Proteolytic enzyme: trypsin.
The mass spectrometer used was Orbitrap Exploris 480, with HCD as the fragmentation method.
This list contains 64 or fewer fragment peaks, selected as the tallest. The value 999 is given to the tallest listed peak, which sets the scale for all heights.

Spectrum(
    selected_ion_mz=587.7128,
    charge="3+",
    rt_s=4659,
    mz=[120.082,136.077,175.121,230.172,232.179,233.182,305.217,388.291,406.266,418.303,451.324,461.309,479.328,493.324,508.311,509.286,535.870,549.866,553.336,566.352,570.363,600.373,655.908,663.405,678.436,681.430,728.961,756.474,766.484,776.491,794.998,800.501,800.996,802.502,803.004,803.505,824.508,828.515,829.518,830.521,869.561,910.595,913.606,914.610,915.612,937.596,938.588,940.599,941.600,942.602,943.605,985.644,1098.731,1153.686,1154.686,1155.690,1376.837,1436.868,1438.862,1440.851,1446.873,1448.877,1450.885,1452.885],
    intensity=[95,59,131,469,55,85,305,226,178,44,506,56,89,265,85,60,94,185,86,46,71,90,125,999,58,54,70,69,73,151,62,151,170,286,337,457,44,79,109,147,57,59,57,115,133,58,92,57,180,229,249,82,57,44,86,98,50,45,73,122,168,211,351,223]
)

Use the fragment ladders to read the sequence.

With m/z 587.7128 and charge 3+, the precursor has a neutral mass of 1760.117 Da.

y ladder from the C-terminus, baseline water + proton = 19.018:
y1 451.324: +432.306 = K(+304.21)
y2 566.352: +115.028 = D
y3 663.405: +97.053 = P
y4 776.491: +113.086 = L/I
What remains between the final y ion and the whole peptide (MH+)? 984.63 = a gap of unknown composition

b series read N-terminus first; origin at a proton (1.007):
b1 406.266: +405.259 = T with the terminal +304.21
b2 553.336: +147.070 = F
b3 985.644: +432.308 = K(+304.21)
b4 1098.731: +113.087 = L/I
Step from the last b ion to MH+ less water: 644.38 = a gap of unknown composition

Assigned peptide [TMTpro]-TFK[TMTpro]IPDK[TMTpro], theoretical mass 1760.102 Da. Caveat: nothing in these steps tells L from I.

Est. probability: 99%
Assignments:
| m/z | ion |
|---|---|
| 451.324 | y1 |
| 566.352 | y2 |
| 663.405 | y3 |
| 776.491 | y4 |
| 678.436 | y6++ |
| 406.266 | b1 |
| 553.336 | b2 |
| 985.644 | b3 |
| 493.324 | b3++ |
| 1098.731 | b4 |
| 549.866 | b4++ |
| 655.908 | b6++ |
| 120.082 | immonium F |
| 305.217 | cleaved tag |